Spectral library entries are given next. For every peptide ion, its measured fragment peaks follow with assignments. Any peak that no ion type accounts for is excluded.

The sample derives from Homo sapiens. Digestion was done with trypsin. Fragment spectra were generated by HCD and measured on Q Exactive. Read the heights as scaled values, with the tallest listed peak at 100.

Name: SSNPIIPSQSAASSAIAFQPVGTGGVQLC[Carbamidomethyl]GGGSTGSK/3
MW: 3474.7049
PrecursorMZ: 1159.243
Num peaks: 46
120.081 22 Imm-F
147.113 8 y1
169.134 17 int(PV-CO)
183.150 37 int(PI-CO)
191.118 6 int(AF-CO)
197.128 5 int(PV)
211.145 34 int(PI)
212.102 6 int(NP)
219.114 5 int(AF)
254.150 15 int(PVG)
276.134 12 int(FQ)
289.112 24 b3
291.166 14 y3
295.139 7 int(PSQ-H2O)
313.152 7 int(PSQ)
324.228 21 int(PII)
325.187 18 int(NPI)
347.172 5 int(AFQ)
369.140 6 b4-NH3
386.166 35 b4
392.214 13 y4
481.244 12 b5-H2O
482.227 22 b5-NH3
499.251 72 b5
536.271 5 y6
542.256 8 int(PSQSAA)
584.339 8 a6
594.328 23 b6-H2O
595.314 36 b6-NH3
612.339 75 b6
650.314 23 y8
809.898 26 y18(2+)
810.343 44 y9
873.927 6 y19(2+)
923.423 20 y10
1051.481 18 y11
1118.544 13 y24(2+)
1207.563 14 y13
1264.592 30 y14
1365.629 6 y15
1422.660 34 y16
1432.699 7 y31(2+)
1600.751 13 y18-H2O
1618.784 100 y18
1729.791 7 y19-NH3
1893.895 6 y20
Match confidence: confident, 99%